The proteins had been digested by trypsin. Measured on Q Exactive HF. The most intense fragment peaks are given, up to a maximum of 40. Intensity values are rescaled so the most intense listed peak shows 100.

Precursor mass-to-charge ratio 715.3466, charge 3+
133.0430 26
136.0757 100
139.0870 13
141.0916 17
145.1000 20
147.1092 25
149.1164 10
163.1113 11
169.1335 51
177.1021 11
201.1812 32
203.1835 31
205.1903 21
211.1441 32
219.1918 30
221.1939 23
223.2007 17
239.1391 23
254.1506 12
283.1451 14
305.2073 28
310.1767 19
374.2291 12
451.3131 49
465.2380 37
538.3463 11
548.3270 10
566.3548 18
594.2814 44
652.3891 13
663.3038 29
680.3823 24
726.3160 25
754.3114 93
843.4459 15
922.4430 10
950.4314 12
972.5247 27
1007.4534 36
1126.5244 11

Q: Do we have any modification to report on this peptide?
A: Yes. Modification(s): an iTRAQ 8-plex tag on the N-terminus, carbamidomethylation on C1, carbamidomethylation on C3 and an iTRAQ 8-plex tag on K12.

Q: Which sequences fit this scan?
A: [+304.2054]-C[+57.0215]EC[+57.0215]PVGFFYNDK[+304.2054]
ID confidence: near certain, 99%
Not ruled out: none

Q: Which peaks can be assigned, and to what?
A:
ion	m/z
immonium C(cam)	133.0430
immonium Y	136.0757
internal PVG	254.1506
y1	451.3131
b1	465.2380
y2-18	548.3270
b2	594.2814
y3	680.3823
a3	726.3160
b3	754.3114
y4	843.4459
a5	922.4430
b5	950.4314
b6	1007.4534

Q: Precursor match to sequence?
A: The error is -6.9 ppm, given a calculated m/z of 715.3515.

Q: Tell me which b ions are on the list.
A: b1, b2, b3, b5 and b6.

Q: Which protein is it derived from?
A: Fibrillin-1 (A0A8C2NW57), residues 1791 to 1802 (other genes whose proteins hold it: 1).